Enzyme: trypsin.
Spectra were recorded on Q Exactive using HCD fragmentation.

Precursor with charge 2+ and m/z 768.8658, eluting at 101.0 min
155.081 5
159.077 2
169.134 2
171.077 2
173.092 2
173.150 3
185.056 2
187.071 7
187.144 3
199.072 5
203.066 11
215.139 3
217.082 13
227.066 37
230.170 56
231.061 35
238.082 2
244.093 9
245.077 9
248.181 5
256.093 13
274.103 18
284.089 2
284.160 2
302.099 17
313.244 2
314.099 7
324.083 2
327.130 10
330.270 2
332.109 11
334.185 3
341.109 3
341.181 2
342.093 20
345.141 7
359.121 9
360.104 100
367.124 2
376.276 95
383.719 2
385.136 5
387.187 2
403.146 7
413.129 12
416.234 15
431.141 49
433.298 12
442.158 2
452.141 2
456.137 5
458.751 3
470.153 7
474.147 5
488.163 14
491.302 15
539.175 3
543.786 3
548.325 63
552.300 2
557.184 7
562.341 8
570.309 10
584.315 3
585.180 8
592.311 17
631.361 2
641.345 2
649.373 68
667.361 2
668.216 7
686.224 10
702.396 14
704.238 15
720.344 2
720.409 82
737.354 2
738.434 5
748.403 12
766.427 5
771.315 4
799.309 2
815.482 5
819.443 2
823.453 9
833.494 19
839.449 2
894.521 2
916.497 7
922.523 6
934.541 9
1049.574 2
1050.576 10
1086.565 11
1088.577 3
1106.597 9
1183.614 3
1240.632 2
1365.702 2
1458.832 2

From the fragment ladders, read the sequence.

For the precursor at m/z 768.8658 in charge state 2+, the neutral mass is 1535.717 Da.

y ladder as read from the C-terminus, with water plus a proton (19.018) as the base:
y1 376.276: +357.258 = K(+229.16)
y2 491.302: +115.026 = D
y3 548.325: +57.023 = G
y4 649.373: +101.048 = T
y5 720.409: +71.036 = A
y6 833.494: +113.085 = L/I
y7 934.541: +101.047 = T
y8 1049.574: +115.033 = D
y9 1106.597: +57.023 = G
From the final y ion to the full peptide (MH+): 430.13 = a gap that this step does not resolve

Beginning at a proton (1.007), read the b ions from the N-terminus:
b2 245.077: +244.070 = a gap consistent with D + E, or M(+15.99) + P
b3 360.104: +115.027 = D
b4 431.141: +71.037 = A
b5 488.163: +57.022 = G
b7 704.238: +216.075 = a gap consistent with D + T, or E + S

Result: [244.070 Da]DAGDTLATGDK[+229.1629], incomplete where a mass is shown. L = Leu or Ile.

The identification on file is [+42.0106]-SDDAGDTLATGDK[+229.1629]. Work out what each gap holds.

Gap 244.070 -> [+42.0106]-SD (244.070)
Peptide mass: 1535.715 Da (calculated).

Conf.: very strong, 99%
Explained peaks:
155.081,internal-AT-H2O
159.077,internal-TG
173.092,internal-AT
187.071,internal-DA
187.144,internal-TL-CO
203.066,internal-DD-CO
215.139,internal-TL
217.082,a2
227.066,b2-H2O
230.170,tag ion
231.061,internal-DD
244.093,internal-DAG
245.077,b2
256.093,internal-GDT-H2O
274.103,internal-GDT
302.099,internal-DDA
332.109,a3
342.093,b3-H2O
345.141,internal-AGDT
359.121,internal-DDAG
360.104,b3
376.276,y1
387.187,internal-GDTL
403.146,a4
413.129,b4-H2O
431.141,b4
470.153,b5-H2O
488.163,b5
491.302,y2
548.325,y3
585.180,b6-H2O
631.361,y4-H2O
649.373,y4
686.224,b7-H2O
702.396,y5-H2O
704.238,b7
720.409,y5
799.309,b8-H2O
815.482,y6-H2O
833.494,y6
934.541,y7
1049.574,y8
1088.577,y9-H2O
1106.597,y9